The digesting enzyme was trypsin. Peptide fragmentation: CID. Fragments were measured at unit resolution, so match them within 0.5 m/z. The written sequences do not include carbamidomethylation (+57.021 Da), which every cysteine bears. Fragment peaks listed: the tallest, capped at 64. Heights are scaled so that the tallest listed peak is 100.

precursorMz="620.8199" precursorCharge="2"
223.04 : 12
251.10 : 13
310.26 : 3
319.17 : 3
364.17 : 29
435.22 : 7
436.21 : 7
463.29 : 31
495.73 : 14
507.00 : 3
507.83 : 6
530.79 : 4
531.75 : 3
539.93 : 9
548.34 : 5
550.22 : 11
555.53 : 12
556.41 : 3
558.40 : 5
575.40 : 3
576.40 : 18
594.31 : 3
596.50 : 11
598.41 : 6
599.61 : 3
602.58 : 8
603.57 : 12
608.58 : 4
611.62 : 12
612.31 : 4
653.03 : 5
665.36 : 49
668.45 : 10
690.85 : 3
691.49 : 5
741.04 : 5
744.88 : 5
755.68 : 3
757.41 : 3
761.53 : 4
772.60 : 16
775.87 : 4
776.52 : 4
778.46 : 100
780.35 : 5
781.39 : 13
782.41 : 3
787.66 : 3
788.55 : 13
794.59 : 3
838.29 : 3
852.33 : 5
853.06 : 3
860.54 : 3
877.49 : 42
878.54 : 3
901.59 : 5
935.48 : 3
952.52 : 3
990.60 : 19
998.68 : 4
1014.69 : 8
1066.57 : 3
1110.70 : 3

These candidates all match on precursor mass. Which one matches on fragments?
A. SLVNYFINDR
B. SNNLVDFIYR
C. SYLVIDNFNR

Candidate C. Matched ions (b and y): 1 for A, 3 for B and 14 for C.

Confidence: 0.99
What each peak is: 223.04 is a2 | 251.10 is b2 | 364.17 is b3 | 435.22 is a4 | 463.29 is b4 | 495.73 is y8^2 | 548.34 is a5 | 550.22 is y4 | 558.40 is b5-18 | 576.40 is b5 | 611.62 is prec-18^2 | 665.36 is y5 | 691.49 is b6 | 778.46 is y6 | 860.54 is y7-17 | 877.49 is y7 | 878.54 is y7 isotope | 935.48 is b8-17 | 952.52 is b8 | 990.60 is y8 | 1066.57 is b9